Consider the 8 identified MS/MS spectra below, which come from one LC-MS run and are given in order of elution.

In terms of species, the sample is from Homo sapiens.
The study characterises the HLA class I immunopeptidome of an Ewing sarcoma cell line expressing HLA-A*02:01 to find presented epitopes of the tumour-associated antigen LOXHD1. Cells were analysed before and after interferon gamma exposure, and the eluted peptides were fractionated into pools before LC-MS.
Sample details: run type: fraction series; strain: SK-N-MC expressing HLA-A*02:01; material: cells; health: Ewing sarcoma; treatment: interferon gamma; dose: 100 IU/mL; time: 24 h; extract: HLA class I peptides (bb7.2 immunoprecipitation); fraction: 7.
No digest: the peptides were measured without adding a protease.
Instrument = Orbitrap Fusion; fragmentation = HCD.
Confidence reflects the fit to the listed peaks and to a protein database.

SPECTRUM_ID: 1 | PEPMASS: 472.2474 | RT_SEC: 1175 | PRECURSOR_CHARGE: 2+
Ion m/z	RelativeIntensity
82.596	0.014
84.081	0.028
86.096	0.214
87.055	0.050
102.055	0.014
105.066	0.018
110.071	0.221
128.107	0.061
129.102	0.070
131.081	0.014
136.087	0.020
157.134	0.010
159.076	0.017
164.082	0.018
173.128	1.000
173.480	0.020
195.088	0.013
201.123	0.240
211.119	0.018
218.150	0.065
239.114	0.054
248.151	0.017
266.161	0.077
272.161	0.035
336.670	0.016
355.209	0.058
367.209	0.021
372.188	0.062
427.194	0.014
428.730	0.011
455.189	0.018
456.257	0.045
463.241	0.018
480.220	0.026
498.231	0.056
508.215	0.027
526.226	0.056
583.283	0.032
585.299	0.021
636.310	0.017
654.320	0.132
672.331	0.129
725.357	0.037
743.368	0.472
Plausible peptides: {"SIASETHKA": "high"}
Mods: none | Theoretical neutral mass: 942.4771 Da | Order taken from the database: K8-A9
Peak labels: y2 +KA 218.150, y3 +H 355.209, y4 +T 456.257, y5 +E 585.299, y6 +S 672.331, y6^2+ 336.670, y7 +A 743.368, y7^2+ 372.188, y8^2+ +I 428.730, b2 +SI 201.123, b3 +A 272.161, y6-H2O 654.320, y7-H2O 725.357, a2 173.128, precursor-H2O^2+ 463.241, internal-AS-CO 131.081, internal-AS 159.076, internal-TH-CO 211.119, internal-TH 239.114, internal-HK 266.161, internal-THK 367.209, internal-SETH 455.189, immonium K-NH3 84.081, immonium L/I 86.096, immonium E 102.055, immonium H 110.071

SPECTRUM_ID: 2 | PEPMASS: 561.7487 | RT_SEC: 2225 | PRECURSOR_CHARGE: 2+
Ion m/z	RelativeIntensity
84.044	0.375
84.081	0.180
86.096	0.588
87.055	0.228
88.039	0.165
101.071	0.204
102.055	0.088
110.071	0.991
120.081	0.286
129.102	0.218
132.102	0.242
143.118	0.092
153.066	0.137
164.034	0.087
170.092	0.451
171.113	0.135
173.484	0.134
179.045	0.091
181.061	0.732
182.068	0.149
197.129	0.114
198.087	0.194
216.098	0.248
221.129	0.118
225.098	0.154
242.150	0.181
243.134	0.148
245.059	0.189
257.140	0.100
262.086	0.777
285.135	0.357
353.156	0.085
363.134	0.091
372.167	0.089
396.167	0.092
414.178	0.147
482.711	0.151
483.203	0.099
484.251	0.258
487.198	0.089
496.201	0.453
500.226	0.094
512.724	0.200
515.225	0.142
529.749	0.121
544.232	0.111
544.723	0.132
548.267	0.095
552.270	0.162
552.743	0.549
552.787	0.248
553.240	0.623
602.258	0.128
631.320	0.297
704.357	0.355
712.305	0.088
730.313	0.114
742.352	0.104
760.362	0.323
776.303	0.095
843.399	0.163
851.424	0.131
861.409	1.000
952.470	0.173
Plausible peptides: {"NM(ox)TEFHSQI": "high"}
Mods: oxidation on M2 | Theoretical neutral mass: 1121.4812 Da | Order taken from the database: N1-M2, S7-Q8
Peak labels: y1 +I 132.102, y4 +HSQ 484.251, y5 +F 631.320, y6 +E 760.362, y7 +T 861.409, b2 +NM(ox) 262.086, b3 +T 363.134, b6 +EFH 776.303, b8^2+ +SQ 496.201, y2-H2O 242.150, y2-NH3 243.134, y6-H2O 742.352, y6-NH3^2+ 372.167, y7-H2O 843.399, b2-CH4SO 198.087, b2-NH3 245.059, b6-CH4SO 712.305, b8-H2O^2+ 487.198, a1 87.055, precursor-CH4SO^2+ 529.749, precursor-H2O^2+ 552.743, precursor-NH3^2+ 553.240, internal-SQ 216.098, internal-HS 225.098, internal-FH-CO 257.140, internal-FH 285.135, internal-HSQ 353.156, internal-EFH-H2O 396.167, internal-EFH 414.178, internal-FHSQ 500.226, internal-TEFH 515.225, immonium E-H2O 84.044, immonium L/I 86.096, immonium Q 101.071, immonium E 102.055, immonium H 110.071, immonium F 120.081

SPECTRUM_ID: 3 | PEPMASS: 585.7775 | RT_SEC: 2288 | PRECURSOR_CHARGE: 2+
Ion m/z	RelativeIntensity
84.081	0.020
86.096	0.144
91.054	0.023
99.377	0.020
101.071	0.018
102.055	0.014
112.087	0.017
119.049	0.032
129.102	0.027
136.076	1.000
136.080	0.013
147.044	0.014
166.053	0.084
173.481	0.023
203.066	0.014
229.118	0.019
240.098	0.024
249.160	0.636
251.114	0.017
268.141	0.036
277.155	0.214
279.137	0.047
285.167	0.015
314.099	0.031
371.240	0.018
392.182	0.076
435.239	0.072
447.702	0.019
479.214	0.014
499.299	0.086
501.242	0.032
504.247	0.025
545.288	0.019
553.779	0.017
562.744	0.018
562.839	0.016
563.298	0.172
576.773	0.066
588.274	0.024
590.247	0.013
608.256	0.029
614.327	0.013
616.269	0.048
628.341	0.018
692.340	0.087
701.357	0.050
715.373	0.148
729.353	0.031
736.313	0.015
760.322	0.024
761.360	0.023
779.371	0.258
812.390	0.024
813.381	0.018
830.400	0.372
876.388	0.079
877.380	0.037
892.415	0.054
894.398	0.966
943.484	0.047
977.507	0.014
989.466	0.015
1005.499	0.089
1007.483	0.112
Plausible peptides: {"YLDSEQRLM(ox)": "high"}
Mods: oxidation on M9 | Theoretical neutral mass: 1169.5387 Da | Order taken from the database: none
Peak labels: y1 +M(ox) 166.053, y2 +L 279.137, y3 +R 435.239, y4 +Q 563.298, y5 +E 692.340, y6 +S 779.371, y7 +D 894.398, y7^2+ 447.702, y8 +L 1007.483, y8^2+ 504.247, b2 +YL 277.155, b3 +D 392.182, b4 +S 479.214, b5 +E 608.256, b6 +Q 736.313, b7 +R 892.415, b8 +L 1005.499, y3-CH4SO 371.240, y4-CH4SO 499.299, y4-H2O 545.288, y5-CH4SO 628.341, y6-CH4SO 715.373, y6-H2O 761.360, y7-CH4SO 830.400, y7-H2O 876.388, y7-NH3 877.380, y8-CH4SO 943.484, y8-H2O 989.466, b5-H2O 590.247, a2 249.160, a8 977.507, precursor-CH4SO^2+ 553.779, precursor-H2O^2+ 576.773, internal-DS 203.066, internal-LD 229.118, internal-QR 285.167, internal-SEQR 501.242, immonium L/I 86.096, immonium Q 101.071, immonium E 102.055, immonium R-NH3 112.087, immonium Y 136.076

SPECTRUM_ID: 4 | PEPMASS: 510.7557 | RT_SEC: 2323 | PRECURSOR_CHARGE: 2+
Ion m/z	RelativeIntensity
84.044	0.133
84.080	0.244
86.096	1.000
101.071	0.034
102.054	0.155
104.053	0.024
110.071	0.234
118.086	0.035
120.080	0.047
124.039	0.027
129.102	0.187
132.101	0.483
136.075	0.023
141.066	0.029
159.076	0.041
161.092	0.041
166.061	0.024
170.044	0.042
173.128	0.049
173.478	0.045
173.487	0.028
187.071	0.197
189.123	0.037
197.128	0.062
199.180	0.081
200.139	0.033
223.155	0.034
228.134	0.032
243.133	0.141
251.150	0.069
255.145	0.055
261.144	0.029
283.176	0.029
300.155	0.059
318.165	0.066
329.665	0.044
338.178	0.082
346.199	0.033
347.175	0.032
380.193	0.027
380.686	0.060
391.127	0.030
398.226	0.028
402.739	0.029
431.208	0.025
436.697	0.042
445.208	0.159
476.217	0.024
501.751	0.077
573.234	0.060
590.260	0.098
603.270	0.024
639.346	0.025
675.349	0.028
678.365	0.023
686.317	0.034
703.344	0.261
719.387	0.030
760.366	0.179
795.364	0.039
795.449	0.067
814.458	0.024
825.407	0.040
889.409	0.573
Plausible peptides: {"KAM(ox)ENIGEL": "high"}
Mods: oxidation on M3 | Theoretical neutral mass: 1019.4957 Da | Order taken from the database: K1-A2
Peak labels: y1 +L 132.101, y2 +E 261.144, y3 +G 318.165, b2 +KA 200.139, b3 +M(ox) 347.175, b4 +E 476.217, b5 +N 590.260, b6 +I 703.344, b7 +G 760.366, b7^2+ 380.686, b8 +E 889.409, b8^2+ 445.208, y2-H2O 243.133, y3-H2O 300.155, b3-CH4SO 283.176, b5-NH3 573.234, b6-CH4SO 639.346, b6-NH3 686.317, b8-CH4SO 825.407, b8-NH3^2+ 436.697, a6 675.349, precursor-H2O^2+ 501.751, internal-GE-CO 159.076, internal-GE 187.071, internal-NI 228.134, internal-M(ox)EN 391.127, immonium E-H2O 84.044, immonium K-NH3 84.080, immonium L/I 86.096, immonium E 102.054, immonium M 104.053

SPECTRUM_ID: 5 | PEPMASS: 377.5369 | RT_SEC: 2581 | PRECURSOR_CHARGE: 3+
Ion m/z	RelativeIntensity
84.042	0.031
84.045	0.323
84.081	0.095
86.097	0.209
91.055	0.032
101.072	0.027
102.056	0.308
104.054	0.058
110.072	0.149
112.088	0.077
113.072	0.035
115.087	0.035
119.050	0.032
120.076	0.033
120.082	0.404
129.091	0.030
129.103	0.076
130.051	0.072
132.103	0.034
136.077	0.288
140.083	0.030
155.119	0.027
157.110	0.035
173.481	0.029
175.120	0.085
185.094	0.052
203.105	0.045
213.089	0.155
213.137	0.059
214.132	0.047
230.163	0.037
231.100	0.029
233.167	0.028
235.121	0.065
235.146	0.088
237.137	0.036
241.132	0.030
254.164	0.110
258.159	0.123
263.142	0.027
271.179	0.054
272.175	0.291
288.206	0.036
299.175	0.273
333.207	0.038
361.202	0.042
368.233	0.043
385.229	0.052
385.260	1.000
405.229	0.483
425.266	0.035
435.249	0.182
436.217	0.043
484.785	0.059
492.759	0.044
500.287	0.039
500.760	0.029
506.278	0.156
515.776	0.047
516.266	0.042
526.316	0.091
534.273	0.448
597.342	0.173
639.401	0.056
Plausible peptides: {"RTFEPDPRL": "high"}
Mods: none | Theoretical neutral mass: 1129.5880 Da | Order taken from the database: R1-T2
Peak labels: y1 +L 132.103, y2 +R 288.206, y3 +P 385.260, y4 +D 500.287, y5 +P 597.342, y5^2+ 299.175, b2 +RT 258.159, b3 +F 405.229, b4 +E 534.273, y2-NH3 271.179, y3-NH3 368.233, b2-NH3 241.132, b4-H2O 516.266, a2 230.163, a4 506.278, internal-PD-CO 185.094, internal-PD 213.089, internal-PR 254.164, immonium E-H2O 84.045, immonium L/I 86.097, immonium E 102.056, immonium R-NH3 112.088, immonium F 120.082

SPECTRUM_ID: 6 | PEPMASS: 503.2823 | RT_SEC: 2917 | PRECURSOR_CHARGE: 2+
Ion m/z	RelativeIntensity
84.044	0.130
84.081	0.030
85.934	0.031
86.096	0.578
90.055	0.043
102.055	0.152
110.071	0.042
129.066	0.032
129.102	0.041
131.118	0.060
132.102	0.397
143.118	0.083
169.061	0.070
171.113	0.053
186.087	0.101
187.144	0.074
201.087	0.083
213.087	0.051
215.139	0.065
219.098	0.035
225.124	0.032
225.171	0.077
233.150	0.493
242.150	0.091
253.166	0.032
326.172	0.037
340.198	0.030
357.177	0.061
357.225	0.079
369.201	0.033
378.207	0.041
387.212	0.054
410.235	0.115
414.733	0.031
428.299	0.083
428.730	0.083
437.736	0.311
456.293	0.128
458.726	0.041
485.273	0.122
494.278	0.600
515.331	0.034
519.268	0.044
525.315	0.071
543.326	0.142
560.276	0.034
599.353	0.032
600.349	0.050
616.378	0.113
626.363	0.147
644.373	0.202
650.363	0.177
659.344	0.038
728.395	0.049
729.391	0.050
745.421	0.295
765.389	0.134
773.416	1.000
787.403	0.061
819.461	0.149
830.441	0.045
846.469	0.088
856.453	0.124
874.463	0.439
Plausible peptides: {"RLSVSTETL": "high"}
Mods: none | Theoretical neutral mass: 1004.5502 Da | Order taken from the database: R1-S3
Peak labels: y1 +L 132.102, y2 +T 233.150, b3 +RLS 357.225, b4 +V 456.293, b5 +S 543.326, b6 +T 644.373, b7 +E 773.416, b7^2+ 387.212, b8 +T 874.463, b8^2+ 437.736, y2-H2O 215.139, b2-NH3 253.166, b3-NH3 340.198, b5-H2O 525.315, b6-H2O 626.363, b7-H2O^2+ 378.207, b8-H2O 856.453, b8-H2O^2+ 428.730, a4 428.299, a5 515.331, a6 616.378, a7 745.421, a8 846.469, precursor-H2O^2+ 494.278, immonium E-H2O 84.044, immonium L/I 86.096, immonium E 102.055

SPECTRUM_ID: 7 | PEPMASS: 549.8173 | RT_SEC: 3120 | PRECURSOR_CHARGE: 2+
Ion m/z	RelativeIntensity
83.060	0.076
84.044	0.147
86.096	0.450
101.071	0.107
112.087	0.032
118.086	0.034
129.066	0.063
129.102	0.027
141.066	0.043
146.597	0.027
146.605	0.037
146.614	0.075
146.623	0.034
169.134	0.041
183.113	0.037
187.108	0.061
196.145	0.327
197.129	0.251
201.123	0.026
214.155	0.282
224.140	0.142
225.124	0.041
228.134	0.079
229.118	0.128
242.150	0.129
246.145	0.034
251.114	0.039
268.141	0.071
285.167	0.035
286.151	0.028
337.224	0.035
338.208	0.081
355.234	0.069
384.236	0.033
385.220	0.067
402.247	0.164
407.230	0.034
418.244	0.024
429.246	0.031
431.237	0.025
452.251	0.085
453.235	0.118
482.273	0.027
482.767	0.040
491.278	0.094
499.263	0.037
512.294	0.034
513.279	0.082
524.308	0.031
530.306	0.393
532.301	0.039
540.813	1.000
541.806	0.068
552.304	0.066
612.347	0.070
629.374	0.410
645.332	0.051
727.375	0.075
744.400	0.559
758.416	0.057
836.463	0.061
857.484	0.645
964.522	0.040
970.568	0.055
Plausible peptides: {"QLLDVQRQV": "high"}
Mods: none | Theoretical neutral mass: 1097.6193 Da | Order taken from the database: none
Peak labels: y1 +V 118.086, y2 +Q 246.145, y3 +R 402.247, y4 +Q 530.306, y5 +V 629.374, y6 +D 744.400, y7 +L 857.484, y7^2+ 429.246, y8 +L 970.568, b2 +QL 242.150, b3 +L 355.234, b8^2+ 491.278, y2-H2O 228.134, y2-NH3 229.118, y3-H2O 384.236, y3-NH3 385.220, y4-H2O 512.294, y4-NH3 513.279, y5-NH3 612.347, y6-NH3 727.375, b2-H2O 224.140, b2-NH3 225.124, b3-H2O 337.224, b3-NH3 338.208, b4-H2O 452.251, b4-NH3 453.235, b5-NH3 552.304, b7-NH3 836.463, b7-H2O^2+ 418.244, b8-NH3 964.522, b8-H2O^2+ 482.273, b8-NH3^2+ 482.767, a1 101.071, a2 214.155, precursor-H2O^2+ 540.813, internal-QR 285.167, internal-DVQR 499.263, immonium Q-NH3 84.044, immonium L/I 86.096, immonium R-NH3 112.087

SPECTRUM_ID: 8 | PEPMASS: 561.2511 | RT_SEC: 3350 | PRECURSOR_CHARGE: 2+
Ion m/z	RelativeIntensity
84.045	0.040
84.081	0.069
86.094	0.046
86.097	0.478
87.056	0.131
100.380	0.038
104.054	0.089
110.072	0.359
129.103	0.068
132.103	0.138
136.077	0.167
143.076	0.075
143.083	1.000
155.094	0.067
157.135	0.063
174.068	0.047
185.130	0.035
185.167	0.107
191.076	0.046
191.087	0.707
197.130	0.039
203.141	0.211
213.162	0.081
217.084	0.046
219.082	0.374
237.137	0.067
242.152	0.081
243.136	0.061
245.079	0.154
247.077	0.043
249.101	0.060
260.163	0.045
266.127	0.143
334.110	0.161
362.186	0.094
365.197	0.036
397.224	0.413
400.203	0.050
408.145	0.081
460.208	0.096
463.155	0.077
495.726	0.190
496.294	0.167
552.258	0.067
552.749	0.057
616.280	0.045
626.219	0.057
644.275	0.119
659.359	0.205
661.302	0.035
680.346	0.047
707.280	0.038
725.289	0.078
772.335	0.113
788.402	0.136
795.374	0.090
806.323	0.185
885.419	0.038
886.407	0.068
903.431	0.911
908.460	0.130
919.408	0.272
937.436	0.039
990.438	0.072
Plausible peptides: {"SMDEYVHQI": "high"}
Mods: none | Theoretical neutral mass: 1120.4859 Da | Order taken from the database: S1-M2
Peak labels: y1 +I 132.103, y2 +Q 260.163, y3 +H 397.224, y4 +V 496.294, y5 +Y 659.359, y6 +E 788.402, y7 +D 903.431, b2 +SM 219.082, b3 +D 334.110, b4 +E 463.155, b5 +Y 626.219, b6 +V 725.289, y2-H2O 242.152, y2-NH3 243.136, y7-H2O 885.419, y7-NH3 886.407, b6-H2O 707.280, a2 191.087, precursor-NH3^2+ 552.749, internal-DE-CO 217.084, internal-VH 237.137, internal-DE 245.079, internal-MD 247.077, internal-HQ 266.127, internal-VHQ 365.197, internal-YVH 400.203, internal-DEY 408.145, immonium E-H2O 84.045, immonium L/I 86.097, immonium M 104.054, immonium H 110.072, immonium Y 136.077